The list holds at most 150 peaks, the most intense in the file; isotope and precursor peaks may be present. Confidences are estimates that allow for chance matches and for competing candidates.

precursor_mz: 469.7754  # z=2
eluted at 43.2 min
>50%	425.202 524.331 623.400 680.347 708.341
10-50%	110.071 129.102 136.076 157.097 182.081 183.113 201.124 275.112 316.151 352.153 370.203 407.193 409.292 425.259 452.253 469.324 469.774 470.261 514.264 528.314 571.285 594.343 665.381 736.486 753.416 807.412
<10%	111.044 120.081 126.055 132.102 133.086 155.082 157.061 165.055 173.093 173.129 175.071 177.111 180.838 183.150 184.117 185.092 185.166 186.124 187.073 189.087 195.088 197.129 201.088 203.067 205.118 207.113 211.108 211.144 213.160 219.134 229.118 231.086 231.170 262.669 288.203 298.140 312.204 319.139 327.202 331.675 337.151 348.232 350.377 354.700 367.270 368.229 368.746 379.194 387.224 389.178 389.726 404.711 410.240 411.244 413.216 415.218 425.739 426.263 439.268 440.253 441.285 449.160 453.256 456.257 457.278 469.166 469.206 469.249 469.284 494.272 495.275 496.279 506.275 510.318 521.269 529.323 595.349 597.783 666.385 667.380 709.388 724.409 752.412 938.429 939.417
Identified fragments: 110.071 = Imm-H | 132.102 = y1 | 175.071 = a2 | 203.067 = b2 | 262.669 = y4(2+) | 288.203 = y2 | 298.140 = b3-H2O | 312.204 = y5(2+) | 316.151 = b3 | 368.746 = y6(2+) | 387.224 = a4 | 415.218 = b4 | 425.259 = y3 | 426.263 = y3 isotope | 469.774 = precursor(2+) | 524.331 = y4 | 623.400 = y5 | 736.486 = y6
What it could be:
- SDIVVHRL, probability 99%
Mods: none; Calculated mass: 937.5345 Da; Share of listed intensity explained: 22%; Cleavages seen: 6 of 7; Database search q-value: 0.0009; Source protein: DIS3-like exonuclease 1 (DIS3L, Q8TF46); Precursor neutral mass: 937.536 Da

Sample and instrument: This sample is of Homo sapiens origin. Sample conditions: material: primary tumor tissue (colon); clinical group: colorectal adenocarcinoma; extract: HLA class I peptides (W6/32 immunoprecipitation). Sample preparation did not include digestion with a protease. Measurements were performed with Orbitrap Ascend as the instrument.